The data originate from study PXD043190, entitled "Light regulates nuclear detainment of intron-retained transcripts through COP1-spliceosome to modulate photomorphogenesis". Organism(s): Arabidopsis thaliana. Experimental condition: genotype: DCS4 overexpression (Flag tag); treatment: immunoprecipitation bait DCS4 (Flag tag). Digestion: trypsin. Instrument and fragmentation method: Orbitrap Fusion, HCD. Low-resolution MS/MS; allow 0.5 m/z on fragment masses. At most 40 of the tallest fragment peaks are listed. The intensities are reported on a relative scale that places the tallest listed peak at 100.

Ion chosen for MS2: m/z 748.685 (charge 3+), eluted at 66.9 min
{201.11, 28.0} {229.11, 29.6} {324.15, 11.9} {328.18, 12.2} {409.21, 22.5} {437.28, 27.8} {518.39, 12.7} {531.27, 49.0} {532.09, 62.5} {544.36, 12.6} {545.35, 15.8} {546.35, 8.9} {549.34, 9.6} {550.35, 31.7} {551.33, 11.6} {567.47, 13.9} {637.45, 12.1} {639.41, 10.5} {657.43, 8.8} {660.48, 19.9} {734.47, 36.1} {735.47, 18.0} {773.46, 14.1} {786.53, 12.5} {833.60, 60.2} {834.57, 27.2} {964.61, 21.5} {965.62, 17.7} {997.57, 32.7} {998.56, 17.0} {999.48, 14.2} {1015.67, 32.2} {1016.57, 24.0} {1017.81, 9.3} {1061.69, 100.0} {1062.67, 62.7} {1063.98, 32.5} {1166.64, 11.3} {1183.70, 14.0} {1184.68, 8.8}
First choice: QPDLLSMDDPAPMVSELEEK [90%]
Formula: C95H154N22O36S2
Matched intensity: 62%
Backbone bonds with an ion: 7 of 19
Measured neutral mass: 2243.033 Da
Identified fragments: 518.39 [y4] | 734.47 [y6] | 833.60 [y7] | 964.61 [y8] | 1061.69 [y9] | 531.27 [y9(2+)] | 567.47 [b5] | 1015.67 [b9] | 1183.70 [b11] | 437.28 [b4-17] | 550.35 [b5-17] | 637.45 [b6-17] | 997.57 [b9-18] | 1166.64 [b11-17] | 551.33 [b5-17 M+1] | 735.47 [y6 M+1] | 834.57 [y7 M+1] | 1016.57 [b9 M+1] | 1062.67 [y9 M+1] | 1184.68 [b11 M+1]